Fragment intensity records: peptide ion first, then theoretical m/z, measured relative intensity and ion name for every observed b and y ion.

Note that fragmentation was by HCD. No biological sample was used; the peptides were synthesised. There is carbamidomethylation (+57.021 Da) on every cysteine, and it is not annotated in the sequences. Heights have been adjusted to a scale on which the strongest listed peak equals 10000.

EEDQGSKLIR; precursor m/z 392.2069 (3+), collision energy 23
```text
458.764 10000 y8++
337.221 7100 y6++
401.251 1700 y7++
523.285 1200 y9++
288.203 1000 y2
308.711 800 y5++
401.287 700 y3
265.195 500 y4++
175.119 400 y1
673.436 400 y6
201.147 100 y3++
```

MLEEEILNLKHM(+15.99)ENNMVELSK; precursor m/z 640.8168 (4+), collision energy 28
```text
772.712 10000 y19+++
245.132 8462 b2
908.458 7383 y15++
810.407 6924 y20+++
851.916 6616 y14++
575.340 3384 y5
729.698 3384 y18+++
234.145 3230 y2
965.000 3076 y16++
347.229 2769 y3
476.271 2769 y4
738.353 2769 y12++
820.423 2769 y7
794.895 2615 y13++
674.305 2153 y11++
1029.522 2153 y17++
147.113 2000 y1
1094.043 2000 y18++
686.683 1692 y17+++
374.174 1538 b3
706.380 1538 y6
605.975 1230 y15+++
605.776 1077 y10++
632.260 1077 b5
643.669 1077 y16+++
934.466 1077 y8
1063.509 1077 y9
1085.555 1077 b9
618.962 769 b15+++
1347.603 769 y11
503.217 615 b4
568.280 615 y14+++
749.376 615 b12++
927.940 615 b15++
```

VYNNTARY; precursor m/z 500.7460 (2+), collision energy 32
```text
738.353 10000 y6
901.416 3301 y7
624.310 2200 y5
510.267 1200 y4
263.139 1000 b2
409.219 700 y3
338.182 300 y2
182.081 200 y1
377.182 100 b3
```

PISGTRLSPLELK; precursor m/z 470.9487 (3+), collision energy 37
```text
147.113 10000 y1
260.197 8506 y2
812.462 6865 b8
600.851 5820 y11++
211.144 3730 b2
406.735 2686 b8++
657.393 2537 y12++
599.376 1194 y5
1151.642 1045 b11
389.239 895 y3
1022.599 895 b10
455.261 746 b9++
298.176 597 b3
557.335 597 y10++
686.408 597 y6
725.430 597 b7
1200.695 597 y11
306.677 448 b6++
363.219 448 b7++
511.803 298 b10++
612.346 298 b6
799.492 298 y7
```

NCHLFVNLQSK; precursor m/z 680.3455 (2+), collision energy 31
```text
835.467 10000 y7
948.551 7202 y8
412.140 6499 b3
543.309 6401 y9++
234.145 4800 y2
525.224 4600 b4
1085.610 3899 y9
688.399 3501 y6
589.330 3301 y5
672.292 3301 b5
771.361 2700 b6
885.404 2600 b7
147.113 2400 y1
275.081 2300 b2
362.203 2300 y3
998.488 2000 b8
623.324 1801 y10++
475.287 1500 y4
1126.546 800 b9
443.205 700 b7++
499.747 600 b8++
607.293 200 b10++
```